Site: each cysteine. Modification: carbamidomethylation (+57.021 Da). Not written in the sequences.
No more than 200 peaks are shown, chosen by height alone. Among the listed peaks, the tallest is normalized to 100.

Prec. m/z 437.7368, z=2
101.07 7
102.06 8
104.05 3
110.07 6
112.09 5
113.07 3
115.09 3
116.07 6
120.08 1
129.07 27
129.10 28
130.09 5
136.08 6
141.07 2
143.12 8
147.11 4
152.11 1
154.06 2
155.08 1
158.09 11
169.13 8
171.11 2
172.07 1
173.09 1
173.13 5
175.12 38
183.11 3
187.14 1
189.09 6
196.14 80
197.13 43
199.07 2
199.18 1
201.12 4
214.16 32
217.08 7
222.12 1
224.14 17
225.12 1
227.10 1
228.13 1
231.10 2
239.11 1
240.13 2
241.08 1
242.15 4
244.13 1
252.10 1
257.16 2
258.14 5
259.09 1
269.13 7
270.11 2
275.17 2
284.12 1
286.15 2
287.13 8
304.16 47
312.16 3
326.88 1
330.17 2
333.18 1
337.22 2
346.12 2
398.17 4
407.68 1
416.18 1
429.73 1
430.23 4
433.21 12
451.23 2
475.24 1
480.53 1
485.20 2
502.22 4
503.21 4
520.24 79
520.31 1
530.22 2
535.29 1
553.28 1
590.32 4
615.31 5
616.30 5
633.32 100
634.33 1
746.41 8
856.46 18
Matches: {"QILSEER": "99%"}
PTMs: none
Monoisotopic mass: 873.4556 Da
Matched intensity: 58%
Cleavages seen: 6 of 6
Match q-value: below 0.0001
Neutral mass: 873.459 Da
Order not fixed by the main ion series: none
Ion assignments: 633.32 (y5), 520.24 (y4), 304.16 (y2), 175.12 (y1), 214.16 (a2), 224.14 (b2-18), 433.21 (y3), 158.09 (y1-17), 287.13 (y2-17), 746.41 (y6), 102.06 (E immonium), 101.07 (a1), 217.08 (SE internal), 189.09 (SE-28 internal), 615.31 (y5-18), 173.13 (LS-28 internal), 616.30 (y5-17), 112.09 (R-17 immonium), 201.12 (LS internal), 503.21 (y4-17), 242.15 (b2), 502.22 (y4-18), 312.16 (LSE-18 internal), 183.11 (LS-18 internal), 199.07 (SE-18 internal), 337.22 (b3-18), 286.15 (y2-18), 330.17 (LSE internal), 346.12 (SEE internal), 231.10 (EE-28 internal), 241.08 (EE-18 internal), 225.12 (b2-17), 416.18 (y3-17), 259.09 (EE internal), 634.33 (y5 M+1)

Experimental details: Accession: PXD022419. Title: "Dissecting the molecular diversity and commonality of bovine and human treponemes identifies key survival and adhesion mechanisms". Sample conditions: material: cell pellet. Digested with trypsin. Note that the instrument was Q Exactive.